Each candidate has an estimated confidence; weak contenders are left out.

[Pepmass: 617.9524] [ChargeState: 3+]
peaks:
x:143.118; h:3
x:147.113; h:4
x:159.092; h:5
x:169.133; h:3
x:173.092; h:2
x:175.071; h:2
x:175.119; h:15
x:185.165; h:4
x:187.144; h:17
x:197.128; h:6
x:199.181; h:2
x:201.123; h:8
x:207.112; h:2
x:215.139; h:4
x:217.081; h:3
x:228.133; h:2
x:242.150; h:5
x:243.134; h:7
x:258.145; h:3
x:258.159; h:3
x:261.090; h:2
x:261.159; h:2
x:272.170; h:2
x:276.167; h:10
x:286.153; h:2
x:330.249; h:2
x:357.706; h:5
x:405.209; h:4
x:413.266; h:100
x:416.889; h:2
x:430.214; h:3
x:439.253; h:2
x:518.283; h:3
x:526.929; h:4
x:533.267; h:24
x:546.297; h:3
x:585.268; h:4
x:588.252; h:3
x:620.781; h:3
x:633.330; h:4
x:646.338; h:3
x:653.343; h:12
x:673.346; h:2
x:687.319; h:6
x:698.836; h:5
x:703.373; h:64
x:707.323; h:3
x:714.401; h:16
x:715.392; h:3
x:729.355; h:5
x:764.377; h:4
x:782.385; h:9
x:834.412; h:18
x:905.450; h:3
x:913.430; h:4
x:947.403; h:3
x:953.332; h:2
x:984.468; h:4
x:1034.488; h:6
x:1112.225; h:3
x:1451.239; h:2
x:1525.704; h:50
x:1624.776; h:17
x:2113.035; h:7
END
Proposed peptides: {"TLEEDVMEAMGIQETR": 0.99}
Molecular formula: C75H126N20O30S2
Precursor error: -2.0 ppm
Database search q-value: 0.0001
From protein: Large ribosomal subunit protein uL24m (Mrpl24, Q9CQ06)
Residues: 193-208
Protein's organism: Mus musculus
Measured neutral mass: 1850.835 Da
Stretches of unproven order: T1-L2, E3-D5, G11-I12
Peak annotations:
703.373: y6
533.267: y4
834.412: y7
187.144: a2
175.119: y1
276.167: y2
197.128: b2-H2O
687.319: b6
1034.488: y9
215.139: b2
405.209: y3
905.450: y8
588.252: b5
258.159: y2-H2O
947.403: b8
430.214: internal-MGIQ

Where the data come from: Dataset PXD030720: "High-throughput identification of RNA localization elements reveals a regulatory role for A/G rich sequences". The sample was prepared from Mus musculus. Proteolysis: trypsin. Instrument | Q Exactive HF. The software merged each recognised isotope cluster into one peak at charge 1.